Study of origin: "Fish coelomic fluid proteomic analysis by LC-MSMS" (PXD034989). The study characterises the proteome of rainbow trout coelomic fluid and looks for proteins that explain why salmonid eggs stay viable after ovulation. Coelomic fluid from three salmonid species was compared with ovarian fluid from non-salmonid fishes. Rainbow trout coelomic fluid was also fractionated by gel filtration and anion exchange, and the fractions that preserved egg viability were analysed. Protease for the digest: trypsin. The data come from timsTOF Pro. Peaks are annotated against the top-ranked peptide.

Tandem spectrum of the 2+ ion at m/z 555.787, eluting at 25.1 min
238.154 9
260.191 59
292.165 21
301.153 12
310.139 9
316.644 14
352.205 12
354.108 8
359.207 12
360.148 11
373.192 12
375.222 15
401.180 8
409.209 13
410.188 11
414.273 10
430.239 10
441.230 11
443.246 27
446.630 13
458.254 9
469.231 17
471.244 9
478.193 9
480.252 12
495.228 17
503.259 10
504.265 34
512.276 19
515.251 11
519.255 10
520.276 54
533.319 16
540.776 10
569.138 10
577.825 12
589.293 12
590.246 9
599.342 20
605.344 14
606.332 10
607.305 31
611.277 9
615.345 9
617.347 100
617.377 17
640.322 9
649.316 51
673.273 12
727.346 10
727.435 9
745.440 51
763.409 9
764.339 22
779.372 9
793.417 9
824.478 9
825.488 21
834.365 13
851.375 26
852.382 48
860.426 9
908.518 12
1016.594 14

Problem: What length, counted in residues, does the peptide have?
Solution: Residues: 9.

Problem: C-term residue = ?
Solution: Residue: lysine (K).

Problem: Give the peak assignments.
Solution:
  375.222 y(3)
  504.265 y(4)
  617.347 y(5)
  745.440 y(6)
  607.305 b(5)
  851.375 b(7)
  599.342 y(5)-H2O
  727.435 y(6)-H2O
  503.259 y(8)-H2O++
  589.293 b(5)-H2O
  471.244 internal-LEDI
  520.276 internal-DYKL

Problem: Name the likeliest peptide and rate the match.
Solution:
1. SDYKLEDIK (confidence 99%)